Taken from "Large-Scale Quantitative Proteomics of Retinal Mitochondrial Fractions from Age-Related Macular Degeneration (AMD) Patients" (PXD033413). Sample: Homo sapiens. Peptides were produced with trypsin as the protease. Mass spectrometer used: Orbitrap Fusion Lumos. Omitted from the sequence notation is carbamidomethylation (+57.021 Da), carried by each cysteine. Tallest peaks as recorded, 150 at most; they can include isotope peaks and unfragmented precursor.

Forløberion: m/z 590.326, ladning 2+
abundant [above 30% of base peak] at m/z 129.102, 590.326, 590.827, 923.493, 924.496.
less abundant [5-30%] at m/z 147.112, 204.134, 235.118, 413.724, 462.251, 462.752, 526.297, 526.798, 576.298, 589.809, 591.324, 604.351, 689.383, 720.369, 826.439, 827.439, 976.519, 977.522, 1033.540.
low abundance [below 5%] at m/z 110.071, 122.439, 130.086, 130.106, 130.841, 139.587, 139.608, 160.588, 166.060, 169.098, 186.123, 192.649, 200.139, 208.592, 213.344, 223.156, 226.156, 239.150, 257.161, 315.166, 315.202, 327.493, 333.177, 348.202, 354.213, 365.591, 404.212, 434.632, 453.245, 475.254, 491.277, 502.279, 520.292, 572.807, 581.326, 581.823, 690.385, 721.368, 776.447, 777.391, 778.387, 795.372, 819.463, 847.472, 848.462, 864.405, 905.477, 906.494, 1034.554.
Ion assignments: y1 (147.112), y2 (204.134), y3 (333.177), y4 (404.212), y5 (475.254), y6 (576.298), y7 (689.383), y8 (826.439), y8^2+ (413.724), y9 (923.493), y9^2+ (462.251), y10^2+ (526.297), b3 (257.161), b4 (354.213), b5 (491.277), b6 (604.351), b8 (776.447), b9 (847.472), b10 (976.519), b11 (1033.540), y1-H2O (129.102), y1-NH3 (130.086), y2-H2O (186.123), y3-H2O (315.166), y9-H2O (905.477), y9-H2O^2+ (453.245), b3-H2O (239.150), precursor-H2O^2+ (581.326), precursor^2+ (590.326), int(AK) (200.139), int(KP) (226.156), int(PH) (235.118), int(PHI) (348.202), int(PHITAA) (591.324), Imm-H (110.071), y1-H2O 13C (130.106), y9^2+ 13C (462.752), y10^2+ 13C (526.798), precursor-H2O^2+ 13C (581.823), precursor^2+ 13C (590.827), y7 13C (690.385), y8 13C (827.439), y9 13C (924.496), b10 13C (977.522)
Candidates: {"GAKPHITAAEGK": "99%"}
Modifications: none | Calculated mass: 1178.6408 Da | Matched intensity: 89% | Cleavages seen: 10 of 11 | Species: Homo sapiens | Precursor neutral mass: 1178.637 Da | Order not shown by the fragments: G1-A2